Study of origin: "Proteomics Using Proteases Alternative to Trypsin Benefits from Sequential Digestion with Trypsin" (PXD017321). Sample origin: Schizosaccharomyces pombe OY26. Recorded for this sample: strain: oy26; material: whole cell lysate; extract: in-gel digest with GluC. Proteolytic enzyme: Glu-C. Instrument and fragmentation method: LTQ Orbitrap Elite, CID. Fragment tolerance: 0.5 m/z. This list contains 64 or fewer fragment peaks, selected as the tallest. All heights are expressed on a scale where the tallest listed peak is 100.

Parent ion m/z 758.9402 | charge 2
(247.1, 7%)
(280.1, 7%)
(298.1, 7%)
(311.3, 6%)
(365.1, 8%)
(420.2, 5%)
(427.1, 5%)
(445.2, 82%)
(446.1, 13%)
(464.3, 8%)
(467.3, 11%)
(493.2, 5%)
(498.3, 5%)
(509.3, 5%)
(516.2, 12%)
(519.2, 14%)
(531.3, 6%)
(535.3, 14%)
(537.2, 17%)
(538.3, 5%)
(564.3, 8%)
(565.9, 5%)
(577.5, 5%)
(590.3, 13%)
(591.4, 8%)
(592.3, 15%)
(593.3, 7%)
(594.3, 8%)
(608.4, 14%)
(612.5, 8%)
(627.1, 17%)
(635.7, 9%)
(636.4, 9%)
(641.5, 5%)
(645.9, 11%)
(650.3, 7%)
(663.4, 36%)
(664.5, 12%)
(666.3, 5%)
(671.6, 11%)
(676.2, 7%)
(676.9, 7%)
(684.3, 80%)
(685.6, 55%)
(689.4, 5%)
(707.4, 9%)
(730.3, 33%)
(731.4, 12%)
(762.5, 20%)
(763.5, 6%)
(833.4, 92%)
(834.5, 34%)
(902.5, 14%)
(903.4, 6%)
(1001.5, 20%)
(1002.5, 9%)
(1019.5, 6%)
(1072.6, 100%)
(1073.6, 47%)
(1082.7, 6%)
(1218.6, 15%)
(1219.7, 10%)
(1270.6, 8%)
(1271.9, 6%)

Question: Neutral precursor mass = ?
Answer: The calculation (m/z − 1.00728) × 2 returns 1515.866 Da.

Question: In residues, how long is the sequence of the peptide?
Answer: Residues: 16.

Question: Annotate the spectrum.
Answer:
- 247.1: y2
- 445.2: y4
- 446.1: y4 13C
- 467.3: b5
- 498.3: y5-H2O
- 516.2: y5
- 564.3: b6
- 663.4: b7
- 664.5: b7 13C
- 666.3: y7-H2O
- 684.3: y7
- 762.5: b8
- 763.5: b8 13C
- 833.4: b9
- 834.5: b9 13C
- 902.5: a10
- 1001.5: b11
- 1002.5: b11 13C
- 1072.6: b12
- 1073.6: b12 13C
- 1218.6: y13
- 1219.7: y13 13C
- 1270.6: b14

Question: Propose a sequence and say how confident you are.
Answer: {"VAKPAPVVAPAAPTVE": 0.99}

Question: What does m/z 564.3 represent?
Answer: The peak at m/z 564.3 is b6: the first 6 residues (VAKPAP), charge 1+.